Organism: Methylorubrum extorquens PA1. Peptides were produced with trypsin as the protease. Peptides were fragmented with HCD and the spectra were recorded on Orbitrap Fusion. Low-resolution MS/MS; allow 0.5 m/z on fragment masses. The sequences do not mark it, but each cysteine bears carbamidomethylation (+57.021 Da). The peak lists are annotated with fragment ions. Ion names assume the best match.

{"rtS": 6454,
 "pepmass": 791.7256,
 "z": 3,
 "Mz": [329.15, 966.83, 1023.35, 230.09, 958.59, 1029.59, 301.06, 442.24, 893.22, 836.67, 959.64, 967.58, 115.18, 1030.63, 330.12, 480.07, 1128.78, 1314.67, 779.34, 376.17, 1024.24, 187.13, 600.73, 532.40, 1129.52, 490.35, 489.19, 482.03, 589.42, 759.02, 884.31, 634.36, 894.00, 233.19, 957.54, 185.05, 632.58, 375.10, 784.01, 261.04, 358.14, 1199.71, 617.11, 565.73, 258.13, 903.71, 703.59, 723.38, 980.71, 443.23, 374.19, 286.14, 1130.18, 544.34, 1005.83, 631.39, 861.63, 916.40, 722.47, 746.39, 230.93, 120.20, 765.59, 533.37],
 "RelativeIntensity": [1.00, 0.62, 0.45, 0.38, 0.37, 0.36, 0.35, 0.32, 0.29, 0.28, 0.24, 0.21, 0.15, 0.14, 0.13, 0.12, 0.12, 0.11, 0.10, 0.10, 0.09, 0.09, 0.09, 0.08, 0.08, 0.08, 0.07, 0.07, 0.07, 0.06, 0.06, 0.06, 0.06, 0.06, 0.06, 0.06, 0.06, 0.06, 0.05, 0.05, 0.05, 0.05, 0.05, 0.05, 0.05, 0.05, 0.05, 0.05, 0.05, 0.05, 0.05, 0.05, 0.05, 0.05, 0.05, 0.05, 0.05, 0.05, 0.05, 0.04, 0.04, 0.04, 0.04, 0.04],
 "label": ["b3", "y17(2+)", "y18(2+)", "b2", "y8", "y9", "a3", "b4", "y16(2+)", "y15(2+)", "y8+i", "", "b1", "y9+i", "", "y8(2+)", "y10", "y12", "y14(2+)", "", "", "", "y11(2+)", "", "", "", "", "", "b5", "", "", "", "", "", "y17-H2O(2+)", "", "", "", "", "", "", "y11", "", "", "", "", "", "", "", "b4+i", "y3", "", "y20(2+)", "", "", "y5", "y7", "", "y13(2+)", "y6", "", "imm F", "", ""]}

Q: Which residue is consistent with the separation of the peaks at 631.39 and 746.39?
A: The difference is 115.00, which corresponds to aspartate (D), residue mass 115.03.

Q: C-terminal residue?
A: It is arginine (R).

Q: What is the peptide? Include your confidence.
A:
1. (carb)-ADVIFLDLEDAVAPDDKEQAR (0.85)
2. something unlisted (0.15)